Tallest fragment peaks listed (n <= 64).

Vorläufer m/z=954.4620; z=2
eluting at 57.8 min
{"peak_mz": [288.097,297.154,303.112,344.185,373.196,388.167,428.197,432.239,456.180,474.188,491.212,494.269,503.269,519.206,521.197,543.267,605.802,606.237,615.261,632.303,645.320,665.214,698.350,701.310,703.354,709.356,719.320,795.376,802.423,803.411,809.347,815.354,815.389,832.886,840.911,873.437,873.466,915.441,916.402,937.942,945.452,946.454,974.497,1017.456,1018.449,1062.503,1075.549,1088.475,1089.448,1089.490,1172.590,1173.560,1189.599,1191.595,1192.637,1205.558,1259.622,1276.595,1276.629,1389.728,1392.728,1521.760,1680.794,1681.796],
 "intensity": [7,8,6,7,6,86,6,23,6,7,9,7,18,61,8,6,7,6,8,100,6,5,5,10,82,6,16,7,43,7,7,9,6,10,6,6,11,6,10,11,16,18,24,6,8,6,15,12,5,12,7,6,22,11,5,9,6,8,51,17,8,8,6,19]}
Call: [Carbamidomethyl]-AVC[Carbamidomethyl]MLSNTTAVAEAWAR (0.70)
Neutral mass: 1906.909 Da
Annotated peaks: 432.24 y3+; 503.27 y4+; 632.30 y5+; 703.35 y6+; 802.42 y7+; 873.47 y8+; 974.50 y9+; 1075.55 y10+; 1189.60 y11+; 1276.63 y12+; 1389.73 y13+; 1680.79 y15+; 840.91 y15++; 388.17 b3+; 519.21 b4+; 719.32 b6+; 1205.56 b11+; 1276.60 b12+; 1172.59 y11-NH3+; 1259.62 y12-NH3+; 701.31 b6-H2O+; 815.35 b7-H2O+; 916.40 b8-H2O+; 1017.46 b9-H2O+; 1018.45 b9-NH3+; 1088.48 b10-H2O+; 1089.49 b10-NH3+; 491.21 a4+; 945.45 parent-H2O++

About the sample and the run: The sample material stems from Homo sapiens. Peptides were produced with trypsin as the protease.